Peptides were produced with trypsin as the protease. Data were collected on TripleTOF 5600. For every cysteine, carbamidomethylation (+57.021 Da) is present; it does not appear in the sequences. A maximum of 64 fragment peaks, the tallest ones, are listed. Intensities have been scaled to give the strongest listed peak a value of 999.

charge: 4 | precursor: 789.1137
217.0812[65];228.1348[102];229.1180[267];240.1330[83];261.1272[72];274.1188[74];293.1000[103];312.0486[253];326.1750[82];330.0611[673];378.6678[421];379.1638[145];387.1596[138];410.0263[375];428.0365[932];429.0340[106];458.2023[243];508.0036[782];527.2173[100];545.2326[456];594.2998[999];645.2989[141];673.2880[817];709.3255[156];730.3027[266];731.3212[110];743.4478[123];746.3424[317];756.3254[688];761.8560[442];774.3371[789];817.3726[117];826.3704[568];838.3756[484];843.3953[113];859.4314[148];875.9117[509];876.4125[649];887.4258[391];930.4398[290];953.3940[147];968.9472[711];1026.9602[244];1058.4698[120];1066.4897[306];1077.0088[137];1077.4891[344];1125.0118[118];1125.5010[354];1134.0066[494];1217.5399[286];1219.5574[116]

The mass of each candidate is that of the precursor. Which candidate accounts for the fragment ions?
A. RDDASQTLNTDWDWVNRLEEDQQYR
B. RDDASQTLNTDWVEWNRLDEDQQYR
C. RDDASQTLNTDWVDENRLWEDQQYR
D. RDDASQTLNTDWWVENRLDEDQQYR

B fits best. Matched b and y ions per candidate: 14 for A, 18 for B, 15 for C and 16 for D.

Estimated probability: 0.99
Fragment matches: 594.2998 -> y4 | 709.3255 -> y5 | 838.3756 -> y6 | 953.3940 -> y7 | 1066.4897 -> y8 | 761.8560 -> y11++ | 826.3704 -> y12++ | 875.9117 -> y13++ | 968.9472 -> y14++ | 1077.0088 -> y16++ | 1134.0066 -> y17++ | 387.1596 -> b3 | 458.2023 -> b4 | 545.2326 -> b5 | 673.2880 -> b6 | 774.3371 -> b7 | 887.4258 -> b8 | 1217.5399 -> b11 | 817.3726 -> y12-H2O++ | 1125.0118 -> y17-H2O++ | 1125.5010 -> y17-NH3++ | 527.2173 -> b5-H2O | 756.3254 -> b7-H2O | 378.6678 -> b7-H2O++ | 379.1638 -> b7-NH3++ | 645.2989 -> a6 | 746.3424 -> a7 | 859.4314 -> a8 | 217.0812 -> int TD | 228.1348 -> int LN | 229.1180 -> int VE | 876.4125 -> y13++ isotope